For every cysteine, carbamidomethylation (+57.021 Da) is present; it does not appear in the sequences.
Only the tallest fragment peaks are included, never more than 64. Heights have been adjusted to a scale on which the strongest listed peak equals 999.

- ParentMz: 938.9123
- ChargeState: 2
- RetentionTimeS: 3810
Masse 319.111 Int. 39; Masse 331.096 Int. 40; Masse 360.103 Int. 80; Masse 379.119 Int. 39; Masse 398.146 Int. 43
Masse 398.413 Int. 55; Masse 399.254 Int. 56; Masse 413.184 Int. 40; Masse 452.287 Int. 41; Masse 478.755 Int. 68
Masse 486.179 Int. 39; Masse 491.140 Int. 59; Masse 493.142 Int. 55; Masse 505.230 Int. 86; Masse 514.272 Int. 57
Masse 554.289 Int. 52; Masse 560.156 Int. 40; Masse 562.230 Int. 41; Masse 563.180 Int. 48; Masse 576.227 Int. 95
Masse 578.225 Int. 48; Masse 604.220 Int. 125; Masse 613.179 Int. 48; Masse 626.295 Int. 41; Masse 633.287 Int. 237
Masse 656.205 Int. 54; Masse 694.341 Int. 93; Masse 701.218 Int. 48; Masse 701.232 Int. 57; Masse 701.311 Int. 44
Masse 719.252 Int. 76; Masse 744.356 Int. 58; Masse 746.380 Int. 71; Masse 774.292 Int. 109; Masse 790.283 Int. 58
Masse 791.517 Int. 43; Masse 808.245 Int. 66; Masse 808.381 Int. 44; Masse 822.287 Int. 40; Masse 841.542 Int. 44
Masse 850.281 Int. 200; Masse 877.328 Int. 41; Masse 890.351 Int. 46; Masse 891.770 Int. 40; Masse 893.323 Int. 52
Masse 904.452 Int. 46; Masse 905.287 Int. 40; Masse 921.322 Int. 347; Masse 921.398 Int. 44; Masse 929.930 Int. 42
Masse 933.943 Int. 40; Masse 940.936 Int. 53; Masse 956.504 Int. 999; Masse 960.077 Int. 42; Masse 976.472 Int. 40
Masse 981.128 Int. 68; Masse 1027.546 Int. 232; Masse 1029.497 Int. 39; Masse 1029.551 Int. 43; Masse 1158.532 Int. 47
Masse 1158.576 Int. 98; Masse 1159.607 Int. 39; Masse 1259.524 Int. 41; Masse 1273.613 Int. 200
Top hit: EDDMLDMAPLLQENSR
ID confidence: confident, 99%
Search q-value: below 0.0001
Neutral mass: 1875.810 Da
Order not shown by the fragments: E1-D3, P9-L10, E13-R16
Ion assignments: y4 (505.230), y5 (633.287), y6 (746.380), y8 (956.504), y8²⁺ (478.755), y9 (1027.546), y9²⁺ (514.272), y10 (1158.576), y11 (1273.613), b3 (360.103), b4 (491.140), b5 (604.220), b6 (719.252), b7 (850.281), b8 (921.322), y14-NH3²⁺ (808.381), b6-H2O (701.232), a5 (576.227), a7 (822.287), a8 (893.323)

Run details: Sample conditions: organism: Macaca fascicularis; material: sperm. Protease used: trypsin. Tandem mass spectra were obtained on timsTOF Pro.